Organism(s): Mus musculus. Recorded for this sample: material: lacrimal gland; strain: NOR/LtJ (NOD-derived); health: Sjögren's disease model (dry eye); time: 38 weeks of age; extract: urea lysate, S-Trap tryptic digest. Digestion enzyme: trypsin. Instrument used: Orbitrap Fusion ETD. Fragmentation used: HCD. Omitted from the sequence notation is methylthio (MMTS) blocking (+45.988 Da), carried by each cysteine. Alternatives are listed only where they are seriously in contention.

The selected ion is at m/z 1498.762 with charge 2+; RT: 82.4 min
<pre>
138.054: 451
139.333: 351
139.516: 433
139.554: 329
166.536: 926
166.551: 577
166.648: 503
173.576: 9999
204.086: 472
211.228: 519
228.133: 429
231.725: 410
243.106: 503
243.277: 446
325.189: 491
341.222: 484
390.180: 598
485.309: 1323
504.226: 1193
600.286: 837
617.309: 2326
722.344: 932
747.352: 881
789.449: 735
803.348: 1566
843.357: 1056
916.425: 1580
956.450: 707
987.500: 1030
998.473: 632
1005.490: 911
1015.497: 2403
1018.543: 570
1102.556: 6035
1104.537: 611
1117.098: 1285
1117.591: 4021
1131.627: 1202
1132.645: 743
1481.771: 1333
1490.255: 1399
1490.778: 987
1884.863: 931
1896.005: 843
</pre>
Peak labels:
y6 722.344
y9 +PSV 1005.490
y10 +P 1102.556
y21++ 1117.098
b3 +NFQ 390.180
b4 +N 504.226
b5 +I 617.309
y9-H2O 987.500
b5-NH3 600.286
b6-NH3 747.352
p-NH3++ 1490.255
internal-NIP 325.189
Proposed peptides:
#1 NFQNIFPPSATLHLSNIPPSVTMDDLK	90%
Chemical formula: C135H210N34O41S
Share of listed intensity explained: 32%
Source protein: Polypyrimidine tract-binding protein 3 (Ptbp3, Q8BHD7)
Residues the ladder does not order: N1-Q3, P7-I17, P19-V21, T22-K27